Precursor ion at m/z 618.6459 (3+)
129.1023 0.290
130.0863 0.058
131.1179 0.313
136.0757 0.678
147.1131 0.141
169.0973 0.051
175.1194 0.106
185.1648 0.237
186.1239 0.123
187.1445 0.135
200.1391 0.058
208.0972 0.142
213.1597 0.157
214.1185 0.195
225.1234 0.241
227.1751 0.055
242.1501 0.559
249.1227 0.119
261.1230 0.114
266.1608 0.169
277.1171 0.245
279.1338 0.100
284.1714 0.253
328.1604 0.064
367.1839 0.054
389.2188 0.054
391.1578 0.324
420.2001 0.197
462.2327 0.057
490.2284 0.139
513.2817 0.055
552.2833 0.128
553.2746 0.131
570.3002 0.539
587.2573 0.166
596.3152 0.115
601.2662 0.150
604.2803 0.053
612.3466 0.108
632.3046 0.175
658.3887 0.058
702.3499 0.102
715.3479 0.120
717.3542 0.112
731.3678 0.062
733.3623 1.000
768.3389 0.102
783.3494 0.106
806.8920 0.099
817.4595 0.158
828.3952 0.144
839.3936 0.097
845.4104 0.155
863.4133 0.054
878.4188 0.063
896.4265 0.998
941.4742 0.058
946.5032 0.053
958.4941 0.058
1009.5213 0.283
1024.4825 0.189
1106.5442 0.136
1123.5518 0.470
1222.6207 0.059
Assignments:
| m/z | ion |
|---|---|
| 147.1131 | y1 +K |
| 284.1714 | y2 +H |
| 513.2817 | y4 +TQ |
| 570.3002 | y5 +G |
| 733.3623 | y6 +Y |
| 367.1839 | y6++ |
| 896.4265 | y7 +Y |
| 1123.5518 | y9 +NI |
| 1222.6207 | y10 +V |
| 806.8920 | y13++ +FEN |
| 242.1501 | b2 +IQ |
| 389.2188 | b3 +F |
| 632.3046 | b5 +EN |
| 731.3678 | b6 +V |
| 845.4104 | b7 +N |
| 958.4941 | b8 +I |
| 129.1023 | y1-H2O |
| 130.0863 | y1-NH3 |
| 266.1608 | y2-H2O |
| 552.2833 | y5-H2O |
| 553.2746 | y5-NH3 |
| 715.3479 | y6-H2O |
| 878.4188 | y7-H2O |
| 225.1234 | b2-NH3 |
| 828.3952 | b7-NH3 |
| 941.4742 | b8-NH3 |
| 186.1239 | int. NV-CO |
| 214.1185 | int. NV |
| 249.1227 | int. FE-CO |
| 277.1171 | int. FE |
| 328.1604 | int. NVN |
| 490.2284 | int. FENV |
| 136.0757 | imm. Y |
Best hit: IQFENVNIYYGTQHK (prob. 99%)
PTMs: none; Error: +2.7 ppm; Matched intensity: 65%; Backbone bonds with an ion: 11 of 14; Protein match: Amyloid beta A4 precursor protein-binding family B member 1-interacting protein (APBB1IP, Q7Z5R6); Location: 357-371; Order not shown by the fragments: I1-Q2, E4-N5, T12-Q13

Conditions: The sample comes from Homo sapiens. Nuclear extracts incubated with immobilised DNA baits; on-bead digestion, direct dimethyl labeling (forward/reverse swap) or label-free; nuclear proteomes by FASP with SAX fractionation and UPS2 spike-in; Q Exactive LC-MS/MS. Experimental condition: material: peripheral blood mononuclear cell nuclear extract; treatment: none (nuclear proteome); extract: nuclear extract, FASP digest; method: label-free, SAX fractionation; fraction: SAX pH 8. Fragmentation | HCD.